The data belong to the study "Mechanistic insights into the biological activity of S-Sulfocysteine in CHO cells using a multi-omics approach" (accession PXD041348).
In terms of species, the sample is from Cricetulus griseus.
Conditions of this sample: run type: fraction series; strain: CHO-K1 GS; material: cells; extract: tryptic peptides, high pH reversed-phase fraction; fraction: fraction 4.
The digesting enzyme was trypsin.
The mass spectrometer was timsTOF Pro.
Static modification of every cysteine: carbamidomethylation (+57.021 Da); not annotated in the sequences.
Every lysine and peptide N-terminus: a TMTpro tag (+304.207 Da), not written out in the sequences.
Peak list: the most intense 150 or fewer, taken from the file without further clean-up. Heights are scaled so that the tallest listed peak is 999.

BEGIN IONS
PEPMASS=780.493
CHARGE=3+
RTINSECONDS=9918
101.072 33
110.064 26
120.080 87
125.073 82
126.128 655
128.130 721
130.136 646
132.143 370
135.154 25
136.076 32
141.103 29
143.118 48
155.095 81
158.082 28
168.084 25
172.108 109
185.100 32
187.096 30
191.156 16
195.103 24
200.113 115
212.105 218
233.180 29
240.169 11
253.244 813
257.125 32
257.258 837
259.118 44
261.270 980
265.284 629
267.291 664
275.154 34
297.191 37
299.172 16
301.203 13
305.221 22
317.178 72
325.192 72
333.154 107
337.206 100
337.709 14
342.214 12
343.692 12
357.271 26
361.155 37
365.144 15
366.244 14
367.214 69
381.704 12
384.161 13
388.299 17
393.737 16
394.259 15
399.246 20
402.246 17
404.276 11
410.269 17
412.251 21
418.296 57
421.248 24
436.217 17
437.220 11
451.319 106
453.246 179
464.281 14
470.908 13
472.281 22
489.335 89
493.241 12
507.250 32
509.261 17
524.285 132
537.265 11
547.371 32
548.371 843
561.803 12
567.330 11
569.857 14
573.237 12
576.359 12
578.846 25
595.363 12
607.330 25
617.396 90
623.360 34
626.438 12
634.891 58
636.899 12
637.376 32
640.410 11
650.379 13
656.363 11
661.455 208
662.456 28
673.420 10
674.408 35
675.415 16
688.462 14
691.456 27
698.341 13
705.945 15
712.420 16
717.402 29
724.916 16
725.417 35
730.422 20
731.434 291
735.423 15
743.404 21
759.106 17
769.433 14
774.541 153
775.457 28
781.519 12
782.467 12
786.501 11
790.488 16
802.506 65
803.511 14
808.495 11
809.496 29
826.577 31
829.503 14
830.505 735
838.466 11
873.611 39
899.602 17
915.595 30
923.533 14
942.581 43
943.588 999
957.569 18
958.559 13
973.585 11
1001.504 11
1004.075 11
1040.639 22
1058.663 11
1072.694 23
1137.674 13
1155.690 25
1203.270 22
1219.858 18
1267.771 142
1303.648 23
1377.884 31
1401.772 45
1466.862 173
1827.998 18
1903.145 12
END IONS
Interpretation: IAQGGVLPNIQAVLLPK, high
PTMs: only the fixed ones | Matched intensity: 50% | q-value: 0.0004 | Neutral mass: 2338.457 Da | Stretches of unproven order: N9-I10, Q11-A12
Matched peaks: [(451.319, "y1"), (548.371, "y2"), (661.455, "y3"), (774.541, "y4"), (873.611, "y5"), (1072.694, "y7"), (418.296, "b1"), (489.335, "b2"), (617.396, "b3"), (674.408, "b4"), (731.434, "b5"), (830.505, "b6"), (943.588, "b7"), (1040.639, "b8"), (1267.771, "b10"), (1466.862, "b12"), (802.506, "a6"), (915.595, "a7"), (257.125, "int. AQG"), (299.172, "int. QAV"), (453.246, "int. PNIQ"), (524.285, "int. PNIQA"), (101.072, "imm. Q"), (126.128, "reporter ion"), (128.130, "reporter ion"), (130.136, "reporter ion"), (132.143, "reporter ion"), (135.154, "reporter ion"), (662.456, "y3+i"), (675.415, "b4+i"), (803.511, "a6+i")]